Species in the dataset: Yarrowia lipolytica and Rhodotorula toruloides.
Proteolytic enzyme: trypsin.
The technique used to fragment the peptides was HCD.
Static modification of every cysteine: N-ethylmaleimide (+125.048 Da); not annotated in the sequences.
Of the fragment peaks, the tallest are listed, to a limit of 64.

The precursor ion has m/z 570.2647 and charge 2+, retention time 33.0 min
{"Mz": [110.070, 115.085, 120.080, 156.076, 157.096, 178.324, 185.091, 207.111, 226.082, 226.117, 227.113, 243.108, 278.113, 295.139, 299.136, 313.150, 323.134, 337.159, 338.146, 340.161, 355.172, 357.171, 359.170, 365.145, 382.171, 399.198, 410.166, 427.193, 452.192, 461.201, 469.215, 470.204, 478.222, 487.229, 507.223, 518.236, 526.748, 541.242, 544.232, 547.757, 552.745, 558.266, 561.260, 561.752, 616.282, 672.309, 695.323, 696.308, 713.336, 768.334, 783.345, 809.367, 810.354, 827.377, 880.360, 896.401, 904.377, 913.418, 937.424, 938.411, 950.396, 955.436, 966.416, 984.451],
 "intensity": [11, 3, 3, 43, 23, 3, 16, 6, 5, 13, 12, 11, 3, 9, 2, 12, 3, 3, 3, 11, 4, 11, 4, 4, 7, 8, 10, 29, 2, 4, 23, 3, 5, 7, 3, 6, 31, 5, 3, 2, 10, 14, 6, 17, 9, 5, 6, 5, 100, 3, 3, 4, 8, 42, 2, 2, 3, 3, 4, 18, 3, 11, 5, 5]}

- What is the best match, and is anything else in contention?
  SPQNPFNQAH
Confidence: 99%

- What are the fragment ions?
  - 110.070: immonium H
- 120.080: immonium F
- 156.076: y1
- 157.096: a2
- 185.091: b2
- 226.117: PQ internal
- 227.113: y2
- 243.108: QN internal
- 295.139: b3-H2O
- 313.150: b3
- 337.159: y3-H2O
- 338.146: y3-NH3
- 340.161: PQN internal
- 355.172: y3
- 357.171: y6++
- 359.170: NPF internal
- 399.198: a4
- 410.166: b4-NH3
- 427.193: b4
- 452.192: y4-NH3
- 469.215: y4
- 478.222: y8++
- 487.229: QNPF internal
- 507.223: b5-NH3
- 518.236: y9-NH3++
- 526.748: y9++
- 558.266: PFNQA internal
- 561.260: parent-H2O++
- 561.752: parent-NH3++
- 616.282: y5
- 696.308: y6-NH3
- 713.336: y6
- 768.334: b7-NH3
- 810.354: y7-NH3
- 827.377: y7
- 913.418: b8
- 938.411: y8-NH3
- 955.436: y8
- 984.451: b9

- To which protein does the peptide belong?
  DUF1014-domain-containing protein (AAT19DRAFT_11983, A0A2T0AEY3, Rhodotorula toruloides), residues 190 to 199 (shared; other genes: 2).